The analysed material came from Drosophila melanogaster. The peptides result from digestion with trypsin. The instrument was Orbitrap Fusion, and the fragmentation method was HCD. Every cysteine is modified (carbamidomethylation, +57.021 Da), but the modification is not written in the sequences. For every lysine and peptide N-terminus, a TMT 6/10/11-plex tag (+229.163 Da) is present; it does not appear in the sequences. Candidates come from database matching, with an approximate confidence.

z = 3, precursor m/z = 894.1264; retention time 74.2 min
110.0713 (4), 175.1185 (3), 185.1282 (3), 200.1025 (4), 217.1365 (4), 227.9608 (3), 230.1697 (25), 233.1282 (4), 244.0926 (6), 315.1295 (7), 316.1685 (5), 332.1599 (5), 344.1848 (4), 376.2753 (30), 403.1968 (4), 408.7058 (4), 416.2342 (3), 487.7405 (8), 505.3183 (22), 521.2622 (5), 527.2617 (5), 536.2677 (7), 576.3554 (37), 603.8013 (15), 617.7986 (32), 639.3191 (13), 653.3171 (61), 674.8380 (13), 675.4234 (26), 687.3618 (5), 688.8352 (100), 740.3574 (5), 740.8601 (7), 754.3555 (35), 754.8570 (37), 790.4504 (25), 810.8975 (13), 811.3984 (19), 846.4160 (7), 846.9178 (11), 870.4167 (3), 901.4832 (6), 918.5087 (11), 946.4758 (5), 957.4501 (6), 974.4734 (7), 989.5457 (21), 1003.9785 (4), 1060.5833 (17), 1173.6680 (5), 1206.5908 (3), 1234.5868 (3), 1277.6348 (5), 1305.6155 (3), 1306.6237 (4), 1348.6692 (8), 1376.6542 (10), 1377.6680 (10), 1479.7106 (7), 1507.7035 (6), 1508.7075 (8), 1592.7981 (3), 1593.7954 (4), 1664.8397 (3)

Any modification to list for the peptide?
Negative.

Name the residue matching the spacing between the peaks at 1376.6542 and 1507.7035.
The residue mass of methionine (M) is 131.0405, which matches the gap of 131.0493.

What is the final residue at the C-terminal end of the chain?
K, that is, lysine.

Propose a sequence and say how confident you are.
ADRDEASPYAAMLAAQDVAEK
Assignment confidence: 0.99
Could also be: nothing close

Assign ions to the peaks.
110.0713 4 unassigned
175.1185 3 unassigned
185.1282 3 int. LA
200.1025 4 int. AQ
217.1365 4 unassigned
227.9608 3 unassigned
230.1697 25 tag ion
233.1282 4 unassigned
244.0926 6 int. QD
315.1295 7 int. AQD
316.1685 5 int. AML
332.1599 5 int. PYA
344.1848 4 b4^2
376.2753 30 y1
403.1968 4 int. PYAA
408.7058 4 b5^2
416.2342 3 b2
487.7405 8 b7^2
505.3183 22 y2
521.2622 5 unassigned
527.2617 5 b8-H2O^2
536.2677 7 b8^2
576.3554 37 y3
603.8013 15 unassigned
617.7986 32 b9^2
639.3191 13 unassigned
653.3171 61 b10^2
674.8380 13 unassigned
675.4234 26 y4
687.3618 5 b4
688.8352 100 b11^2
740.3574 5 unassigned
740.8601 7 unassigned
754.3555 35 b12^2
754.8570 37 b12^2 M+1
790.4504 25 y5
810.8975 13 b13^2
811.3984 19 b13^2 M+1
846.4160 7 b14^2
846.9178 11 b14^2 M+1
870.4167 3 b6-NH3
901.4832 6 y6-NH3
918.5087 11 y6
946.4758 5 a7
957.4501 6 b7-NH3
974.4734 7 b7
989.5457 21 y7
1003.9785 4 unassigned
1060.5833 17 y8
1173.6680 5 y9
1206.5908 3 a9
1234.5868 3 b9
1277.6348 5 a10
1305.6155 3 b10
1306.6237 4 b10 M+1
1348.6692 8 a11
1376.6542 10 b11
1377.6680 10 b11 M+1
1479.7106 7 a12
1507.7035 6 b12
1508.7075 8 b12 M+1
1592.7981 3 unassigned
1593.7954 4 unassigned
1664.8397 3 unassigned

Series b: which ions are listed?
b2, b4, b5, b7, b8, b9, b10, b11, b12, b13 and b14.

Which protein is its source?
Small ribosomal subunit protein uS11A (RpS14a, C0HKA0), residues 64 to 84.